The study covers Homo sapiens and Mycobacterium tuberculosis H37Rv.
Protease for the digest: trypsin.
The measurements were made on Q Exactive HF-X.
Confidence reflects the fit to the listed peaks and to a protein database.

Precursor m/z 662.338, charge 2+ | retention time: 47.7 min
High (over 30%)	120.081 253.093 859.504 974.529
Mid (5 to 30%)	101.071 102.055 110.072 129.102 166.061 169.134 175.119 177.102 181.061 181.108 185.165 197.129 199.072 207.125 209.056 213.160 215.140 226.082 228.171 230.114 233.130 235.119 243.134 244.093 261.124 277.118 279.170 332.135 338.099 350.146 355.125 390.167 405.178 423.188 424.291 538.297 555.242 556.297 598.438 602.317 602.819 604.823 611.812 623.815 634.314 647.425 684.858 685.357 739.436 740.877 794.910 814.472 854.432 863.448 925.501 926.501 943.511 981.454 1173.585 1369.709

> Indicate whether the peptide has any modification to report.
No modifications to list.

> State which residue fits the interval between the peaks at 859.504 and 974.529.
Between the peaks lies a gap of 115.025, matching aspartate (D), for which the residue mass is 115.027.

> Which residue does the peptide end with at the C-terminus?
Arginine, i.e. R.

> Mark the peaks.
175.119: y1
647.425: y5
859.504: y7
974.529: y8
556.297: y9(2+)
604.823: y10(2+)
350.146: b3
332.135: b3-18
110.072: Imm-H
120.081: Imm-F

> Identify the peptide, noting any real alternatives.
DPHDPDFLVLR - 99%

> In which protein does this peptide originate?
ESX-3 secretion system protein EccC3 (eccC3, P9WNA9, Mycobacterium tuberculosis), residues 149 to 159.

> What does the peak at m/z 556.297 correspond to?
The peak at m/z 556.297 comes from y9(2+), that is, the last 9 residues (HDPDFLVLR), charge 2+.

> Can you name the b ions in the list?
b3.